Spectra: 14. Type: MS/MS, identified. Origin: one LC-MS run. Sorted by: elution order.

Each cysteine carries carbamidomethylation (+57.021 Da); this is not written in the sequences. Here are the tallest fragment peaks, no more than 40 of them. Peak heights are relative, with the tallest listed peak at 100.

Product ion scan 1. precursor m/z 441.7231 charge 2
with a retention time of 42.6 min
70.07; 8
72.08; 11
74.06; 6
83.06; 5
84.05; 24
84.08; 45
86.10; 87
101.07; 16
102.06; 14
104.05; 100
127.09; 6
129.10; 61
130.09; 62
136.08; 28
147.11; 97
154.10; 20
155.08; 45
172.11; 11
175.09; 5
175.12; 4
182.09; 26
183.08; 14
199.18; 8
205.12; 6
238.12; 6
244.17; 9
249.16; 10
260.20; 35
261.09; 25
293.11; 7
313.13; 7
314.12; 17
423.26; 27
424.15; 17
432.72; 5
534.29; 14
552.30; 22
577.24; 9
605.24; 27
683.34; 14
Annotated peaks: imm(E-H2O) 84.05; imm(K-NH3) 84.08; imm(L/I) 86.10; a1 101.07; imm(E) 102.06; imm(M) 104.05; y1-H2O 129.10; y1-NH3 130.09; imm(Y) 136.08; y1 147.11; a2 172.11; b2-H2O 182.09; b2-NH3 183.08; y2 260.20; int. ME 261.09; int. EY 293.11; b3-H2O 313.13; b3-NH3 314.12; y3 423.26; int. MEY 424.15; parent-H2O++ 432.72; y4-H2O 534.29; y4 552.30; b5-H2O 605.24; y5 683.34
Hits:
1) QAMEYLK	0.99
Chemical formula: C39H63N9O12S; Calculated mass: 881.4317 Da; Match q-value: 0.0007

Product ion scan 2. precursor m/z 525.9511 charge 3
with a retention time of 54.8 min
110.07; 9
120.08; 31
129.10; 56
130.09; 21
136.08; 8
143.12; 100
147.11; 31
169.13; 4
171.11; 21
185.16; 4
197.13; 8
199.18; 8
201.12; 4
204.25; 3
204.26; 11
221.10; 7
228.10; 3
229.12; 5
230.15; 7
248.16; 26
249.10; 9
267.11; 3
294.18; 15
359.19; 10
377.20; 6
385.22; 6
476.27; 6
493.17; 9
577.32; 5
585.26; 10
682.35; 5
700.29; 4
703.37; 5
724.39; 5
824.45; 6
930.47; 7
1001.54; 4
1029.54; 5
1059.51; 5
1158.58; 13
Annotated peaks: imm(F) 120.08; y1-H2O 129.10; y1-NH3 130.09; a2 143.12; y1 147.11; b2 171.11; int. TV 201.12; int. VE 229.12; y2-H2O 230.15; y2 248.16; y3-H2O 359.19; y3 377.20; int. VER 385.22; y4 476.27; y5 577.32; y12++ 703.37; y6 724.39
Hits:
1) GLVERPAEFTVETK	0.99
Chemical formula: C70H114N18O23; Calculated mass: 1574.8304 Da; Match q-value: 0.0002

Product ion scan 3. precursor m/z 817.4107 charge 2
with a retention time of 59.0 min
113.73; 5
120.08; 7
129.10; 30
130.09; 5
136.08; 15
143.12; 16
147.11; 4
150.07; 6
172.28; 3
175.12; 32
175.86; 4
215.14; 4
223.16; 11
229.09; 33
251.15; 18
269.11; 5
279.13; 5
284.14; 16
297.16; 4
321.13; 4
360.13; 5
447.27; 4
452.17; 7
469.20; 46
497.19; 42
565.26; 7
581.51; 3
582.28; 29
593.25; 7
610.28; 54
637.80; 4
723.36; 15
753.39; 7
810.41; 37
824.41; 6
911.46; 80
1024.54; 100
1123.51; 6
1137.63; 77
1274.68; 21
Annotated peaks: imm(Y) 136.08; y1 175.12; int. IT 215.14; int. HL-CO 223.16; b3 229.09; int. HL 251.15; int. MH 269.11; b4 360.13; a5 469.20; b5 497.19; a6 582.28; b6-NH3 593.25; b6 610.28; b7 723.36; y6 753.39; y7 810.41; b8 824.41; y8 911.46; y9 1024.54; y10 1137.63; y11 1274.68
Hits:
1) GGNMHLITGTSNYLR	0.99
Chemical formula: C69H112N22O22S; Calculated mass: 1632.8042 Da; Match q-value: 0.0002

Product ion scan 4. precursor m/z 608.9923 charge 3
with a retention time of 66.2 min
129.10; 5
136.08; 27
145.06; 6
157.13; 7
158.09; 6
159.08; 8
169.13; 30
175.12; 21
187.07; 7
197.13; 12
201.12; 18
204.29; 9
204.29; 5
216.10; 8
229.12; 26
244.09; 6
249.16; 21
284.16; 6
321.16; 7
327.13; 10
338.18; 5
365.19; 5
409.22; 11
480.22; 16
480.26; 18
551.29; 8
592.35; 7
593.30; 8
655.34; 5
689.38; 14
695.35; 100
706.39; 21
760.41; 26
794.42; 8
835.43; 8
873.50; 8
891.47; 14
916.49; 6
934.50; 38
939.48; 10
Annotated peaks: imm(Y) 136.08; int. SG 145.06; y1-NH3 158.09; int. PV-CO 169.13; y1 175.12; int. PV 197.13; a2 201.12; int. SGA 216.10; b2 229.12; int. PVS 284.16; y2-NH3 321.16; y2 338.18; int. LHN 365.19; y3 409.22; int. HNID 480.22; y4 480.26; y5 551.29; b5 592.35; y7 695.35; b6 706.39; y8 794.42; y9 891.47; b8-H2O 916.49; b8 934.50
Hits:
1) VEILHNIDPVSGAAAYR	0.99
Chemical formula: C81H129N23O25; Calculated mass: 1823.9530 Da; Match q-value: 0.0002

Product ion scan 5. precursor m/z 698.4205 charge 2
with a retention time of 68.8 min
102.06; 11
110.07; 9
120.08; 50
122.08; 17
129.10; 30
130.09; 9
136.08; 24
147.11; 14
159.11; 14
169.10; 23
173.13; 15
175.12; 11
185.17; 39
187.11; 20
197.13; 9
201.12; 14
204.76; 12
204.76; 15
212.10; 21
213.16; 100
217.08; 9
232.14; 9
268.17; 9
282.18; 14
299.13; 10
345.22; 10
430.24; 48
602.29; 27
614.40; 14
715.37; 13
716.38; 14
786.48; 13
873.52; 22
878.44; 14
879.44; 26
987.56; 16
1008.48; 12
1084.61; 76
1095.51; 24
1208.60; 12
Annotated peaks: y1 175.12; a2 185.17; b2 213.16; y2 232.14; int. PNS 299.13; y3 345.22; y6 614.40; y8 786.48; y9 873.52; y10 987.56; y11 1084.61
Hits:
1) IVVPNSTAGLVIGR	0.99
Chemical formula: C62H110N18O18; Calculated mass: 1394.8245 Da; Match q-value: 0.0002

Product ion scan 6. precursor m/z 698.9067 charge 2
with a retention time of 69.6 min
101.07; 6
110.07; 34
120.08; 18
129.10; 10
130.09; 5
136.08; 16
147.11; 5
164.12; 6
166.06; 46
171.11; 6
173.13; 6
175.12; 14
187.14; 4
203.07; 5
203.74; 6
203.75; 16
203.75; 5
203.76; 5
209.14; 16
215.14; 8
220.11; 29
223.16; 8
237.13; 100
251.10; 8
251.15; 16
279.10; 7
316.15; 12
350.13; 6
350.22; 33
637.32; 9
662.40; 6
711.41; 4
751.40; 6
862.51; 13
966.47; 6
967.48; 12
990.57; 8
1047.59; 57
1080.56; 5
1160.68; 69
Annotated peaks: imm(Q) 101.07; imm(H) 110.07; imm(F) 120.08; int. LG 171.11; y1 175.12; a2 209.14; int. HL-CO 223.16; b2 237.13; int. HL 251.15; b3 350.22; y5 662.40; y7 862.51; y8 990.57; y9 1047.59; y10 1160.68
Hits:
1) VHLGQSIFLQVR	0.99
Chemical formula: C64H105N19O16; Calculated mass: 1395.7987 Da; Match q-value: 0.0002

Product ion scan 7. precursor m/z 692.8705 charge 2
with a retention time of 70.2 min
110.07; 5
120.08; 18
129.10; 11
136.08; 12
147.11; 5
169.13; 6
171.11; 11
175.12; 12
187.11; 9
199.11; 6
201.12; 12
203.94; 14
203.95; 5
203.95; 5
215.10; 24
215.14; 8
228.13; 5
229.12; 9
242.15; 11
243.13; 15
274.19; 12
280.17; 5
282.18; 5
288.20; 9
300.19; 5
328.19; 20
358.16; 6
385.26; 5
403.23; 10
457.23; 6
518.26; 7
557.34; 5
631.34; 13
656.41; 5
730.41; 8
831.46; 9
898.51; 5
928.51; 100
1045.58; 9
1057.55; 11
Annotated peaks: imm(H) 110.07; imm(F) 120.08; y1 175.12; y2 288.20; y3 403.23
Hits:
1) FGSVNNIIHDLR	0.90
Chemical formula: C61H97N19O18; Calculated mass: 1383.7259 Da; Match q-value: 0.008

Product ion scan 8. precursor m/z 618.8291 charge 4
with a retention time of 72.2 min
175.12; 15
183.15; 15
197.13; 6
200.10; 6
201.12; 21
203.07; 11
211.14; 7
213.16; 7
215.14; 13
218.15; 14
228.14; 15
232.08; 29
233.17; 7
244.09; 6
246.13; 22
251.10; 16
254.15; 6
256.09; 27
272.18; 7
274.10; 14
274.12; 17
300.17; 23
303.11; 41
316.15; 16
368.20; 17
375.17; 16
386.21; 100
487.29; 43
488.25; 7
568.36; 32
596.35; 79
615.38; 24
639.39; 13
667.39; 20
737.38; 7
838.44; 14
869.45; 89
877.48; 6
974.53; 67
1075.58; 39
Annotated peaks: int. PI-CO 183.15; int. IT-H2O 197.13; y2-NH3 201.12; int. SD 203.07; int. PI 211.14; int. IT 215.14; y2 218.15; int. AC 232.08; int. CI-CO 246.13; int. ASD-H2O 256.09; int. ASD 274.10; int. CI 274.12; int. AAC 303.11; int. SDI 316.15; b4-H2O 368.20; int. CIT 375.17; b4 386.21; y5 487.29; int. PFDK 488.25; a6 568.36; b6 596.35; y6 615.38; a7 639.39; b7 667.39; b9 869.45; y8 877.48; y9 974.53; y10 1075.58
Hits:
1) RAGTPIASDIAACITPFDKPATAK	0.90
Chemical formula: C108H178N30O34S; Calculated mass: 2471.2842 Da; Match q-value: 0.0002

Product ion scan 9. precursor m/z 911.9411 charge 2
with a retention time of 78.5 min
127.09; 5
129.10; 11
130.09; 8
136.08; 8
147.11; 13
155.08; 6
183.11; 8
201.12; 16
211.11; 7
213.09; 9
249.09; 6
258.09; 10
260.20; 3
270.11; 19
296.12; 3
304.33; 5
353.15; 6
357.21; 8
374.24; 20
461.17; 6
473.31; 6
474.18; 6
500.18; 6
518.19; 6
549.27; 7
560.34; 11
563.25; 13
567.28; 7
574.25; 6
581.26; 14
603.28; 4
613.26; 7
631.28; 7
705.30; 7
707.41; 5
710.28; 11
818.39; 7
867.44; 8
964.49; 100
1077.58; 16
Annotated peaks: int. GP-CO 127.09; y1-H2O 129.10; y1-NH3 130.09; y1 147.11; int. GP 155.08; a2 201.12; b2-H2O 211.11; int. PD 213.09; int. TM[Oxidation] 249.09; int. PC 258.09; y2 260.20; int. GPD 270.11; y3-NH3 357.21; y3 374.24; int. PDTM[Oxidation] 461.17; y4 473.31; y5 560.34; int. PDTM[Oxidation]I 574.25; b6-H2O 581.26; int. PCFSVN 705.30; y6 707.41; y7 867.44; y8 964.49; y9 1077.58
Hits:
1) EVGPDTM[Oxidation]IPCFSVNLK	0.99
Chemical formula: C79H127N19O26S2; Calculated mass: 1821.8641 Da; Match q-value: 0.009

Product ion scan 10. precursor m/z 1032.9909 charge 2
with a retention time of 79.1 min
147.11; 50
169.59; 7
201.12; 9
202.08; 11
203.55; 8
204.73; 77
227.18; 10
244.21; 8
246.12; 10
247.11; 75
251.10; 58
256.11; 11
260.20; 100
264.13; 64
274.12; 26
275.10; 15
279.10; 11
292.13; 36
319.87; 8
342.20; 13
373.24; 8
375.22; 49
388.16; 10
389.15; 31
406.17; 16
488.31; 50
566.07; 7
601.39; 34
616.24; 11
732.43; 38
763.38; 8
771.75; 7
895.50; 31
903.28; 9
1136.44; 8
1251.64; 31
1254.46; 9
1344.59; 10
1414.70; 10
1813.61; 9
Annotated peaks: y1 147.11; int. NS 202.08; int. LL 227.18; y2 260.20; a2 264.13; b2-H2O 274.12; b2-NH3 275.10; b2 292.13; int. LLD 342.20; y3 375.22; b3-H2O 388.16; b3-NH3 389.15; b3 406.17; y4 488.31; y5 601.39; y6 732.43; y7 895.50; y10 1251.64; y11 1414.70
Hits:
1) QYNSGTYNNQYMLLDLK	0.99
Chemical formula: C91H137N23O30S; Calculated mass: 2063.9622 Da; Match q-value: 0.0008

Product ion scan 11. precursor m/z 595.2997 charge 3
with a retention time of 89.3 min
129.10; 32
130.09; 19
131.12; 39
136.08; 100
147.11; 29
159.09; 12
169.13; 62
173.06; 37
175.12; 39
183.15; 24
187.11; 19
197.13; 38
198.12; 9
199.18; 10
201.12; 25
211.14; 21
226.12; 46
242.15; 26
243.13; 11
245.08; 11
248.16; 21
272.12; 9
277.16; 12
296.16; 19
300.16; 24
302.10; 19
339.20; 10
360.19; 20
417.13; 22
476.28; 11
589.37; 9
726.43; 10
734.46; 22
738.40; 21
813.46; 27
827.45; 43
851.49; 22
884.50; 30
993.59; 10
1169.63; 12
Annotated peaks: b2 173.06; y1 175.12; int. VGD 272.12; int. DLA 300.16; b3 302.10; b4 417.13; y4 476.28; y5 589.37; y6 726.43; y7 813.46; y8 884.50; y11 1169.63
Hits:
1) DGEDVVGDLASHITSLR	0.99
Chemical formula: C74H122N22O29; Calculated mass: 1782.8748 Da; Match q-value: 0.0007

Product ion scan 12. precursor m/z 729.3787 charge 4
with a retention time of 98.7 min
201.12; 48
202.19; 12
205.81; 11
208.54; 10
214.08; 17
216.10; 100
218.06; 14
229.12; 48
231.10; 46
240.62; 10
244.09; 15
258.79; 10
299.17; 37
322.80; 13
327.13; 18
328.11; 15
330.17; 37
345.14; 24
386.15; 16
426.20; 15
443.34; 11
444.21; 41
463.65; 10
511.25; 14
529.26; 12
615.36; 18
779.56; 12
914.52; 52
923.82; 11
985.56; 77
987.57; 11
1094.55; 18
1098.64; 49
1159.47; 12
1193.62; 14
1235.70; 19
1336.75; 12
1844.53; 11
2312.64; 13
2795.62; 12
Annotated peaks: b3 299.17; int. NTE-H2O 327.13; int. TEV 330.17; int. NTE 345.14; int. NTEV 444.21; b5-H2O 511.25; b5 529.26; y5 615.36; y7 914.52; y8 985.56; y19++ 1094.55; y9 1098.64; y21++ 1193.62; y10 1235.70; y11 1336.75
Hits:
1) AINTEVVGCSVDSVFTHLAWINTPRK	0.90
Chemical formula: C129H204N36O39S; Calculated mass: 2913.4807 Da; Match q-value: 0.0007

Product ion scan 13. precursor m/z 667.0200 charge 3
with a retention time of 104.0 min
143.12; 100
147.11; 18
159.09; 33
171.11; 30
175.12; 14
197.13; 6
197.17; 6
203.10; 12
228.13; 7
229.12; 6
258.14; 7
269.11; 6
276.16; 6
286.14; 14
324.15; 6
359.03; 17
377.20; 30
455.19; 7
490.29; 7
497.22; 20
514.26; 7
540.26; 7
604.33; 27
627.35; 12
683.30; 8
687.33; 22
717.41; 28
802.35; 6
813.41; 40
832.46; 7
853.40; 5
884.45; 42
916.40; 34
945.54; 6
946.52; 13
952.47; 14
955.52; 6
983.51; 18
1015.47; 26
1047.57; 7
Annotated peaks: a2 143.12; y1 147.11; imm(W) 159.09; b2 171.11; int. TT 203.10; int. LN 228.13; int. LD 229.12; a3 258.14; int. MH 269.11; y2 276.16; b3 286.14; int. HW 324.15; y3 377.20; int. MHW 455.19; y4 490.29; int. DLMH 497.22; y5 604.33; y6 717.41; b7 853.40; y8 946.52; b8 952.47; y9 1047.57
Hits:
1) GLDLMHWVTTQLNITEK	0.90
Chemical formula: C89H143N23O27S; Calculated mass: 1998.0244 Da; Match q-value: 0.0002
Further peaks fit a co-eluting peptide: RLEDLADAVVNDFAYMR, charge 3, m/z 666.66; its peaks: y1 175.12; b4 514.26; y4 540.26; b5 627.35; y5 687.33; y6 802.35; b7 813.41; b8 884.45; y7 916.40; b9 983.51; y8 1015.47

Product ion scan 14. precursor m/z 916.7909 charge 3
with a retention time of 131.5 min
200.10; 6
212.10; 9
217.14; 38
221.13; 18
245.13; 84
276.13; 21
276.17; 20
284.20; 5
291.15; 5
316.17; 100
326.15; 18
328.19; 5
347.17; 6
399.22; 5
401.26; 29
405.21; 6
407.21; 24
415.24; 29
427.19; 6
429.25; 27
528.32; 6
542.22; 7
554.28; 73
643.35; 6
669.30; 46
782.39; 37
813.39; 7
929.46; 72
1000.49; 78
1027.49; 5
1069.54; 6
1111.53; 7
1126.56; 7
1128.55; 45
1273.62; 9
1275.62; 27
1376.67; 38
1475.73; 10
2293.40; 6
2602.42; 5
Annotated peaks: int. QA 200.10; int. PN 212.10; a2 217.14; b2 245.13; int. FQ 276.13; y2 276.17; int. AIV 284.20; b3 316.17; int. PNN 326.15; int. IVD 328.19; int. FQA 347.17; int. AIVD 399.22; a4 401.26; int. TGFV 405.21; y3 407.21; int. MAIV 415.24; int. PNNT 427.19; b4 429.25; b5 528.32; y4 554.28; b6 643.35; y5 669.30; y6 782.39; y7 929.46; y8 1000.49; b10 1069.54; y9-NH3 1111.53; b11 1126.56; y9 1128.55; b12 1273.62; y10 1275.62; y11 1376.67; y12 1475.73
Hits:
1) IMAIVDPNNTGFVTFQAFLDFMTR	0.99
Chemical formula: C126H190N30O35S2; Calculated mass: 2747.3451 Da; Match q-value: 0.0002

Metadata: Proteolysis was carried out with trypsin. These spectra were measured on Q Exactive.